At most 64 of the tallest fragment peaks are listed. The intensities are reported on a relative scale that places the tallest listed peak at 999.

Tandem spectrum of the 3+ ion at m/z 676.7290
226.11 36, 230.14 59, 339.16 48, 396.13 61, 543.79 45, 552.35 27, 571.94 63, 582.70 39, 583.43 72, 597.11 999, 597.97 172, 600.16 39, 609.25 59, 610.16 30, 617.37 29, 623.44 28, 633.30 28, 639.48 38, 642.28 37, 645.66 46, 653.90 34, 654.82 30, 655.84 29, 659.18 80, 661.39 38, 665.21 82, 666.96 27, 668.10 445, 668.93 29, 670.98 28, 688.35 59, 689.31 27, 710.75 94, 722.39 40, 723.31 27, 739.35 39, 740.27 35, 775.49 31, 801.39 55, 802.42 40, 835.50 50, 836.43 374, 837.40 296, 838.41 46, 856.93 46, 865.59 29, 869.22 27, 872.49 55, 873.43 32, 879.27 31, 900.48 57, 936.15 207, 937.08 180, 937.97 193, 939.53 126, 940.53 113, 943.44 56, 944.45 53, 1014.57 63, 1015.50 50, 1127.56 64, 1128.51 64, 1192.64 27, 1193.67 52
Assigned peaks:
597.11: b6++
609.25: b3+
610.16: b3+ isotope
642.28: y5+
653.90: y9++
710.75: y10++
722.39: b4+
739.35: y6+
835.50: b5+
836.43: y7+
1192.64: b6+
1193.67: y8+
Call: (+229.16)-SYELLK(+229.16)PPPIC(+57.02)PR (confidence 0.99)
Modified residues: a TMT 6/10/11-plex tag on the N-terminus, a TMT 6/10/11-plex tag on K6 and carbamidomethylation on C11 | Formula: C88[13C]8H156N20[15N]2O23S | Mass error: +0.4 ppm | Share of listed intensity explained: 33% | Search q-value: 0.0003 | Source protein: Zinc finger protein Aiolos (IKZF3, Q9UKT9) | Position in protein: 424-436 | Measured neutral mass: 2027.165 Da | Order not fixed by the main ion series: S1-E3, P9-R13

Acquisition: The sample analysed here came from Homo sapiens. enzyme=trypsin. Fragmentation by CID; spectra measured on Orbitrap Fusion Lumos. The fragment scans are low resolution (about ±0.5 m/z).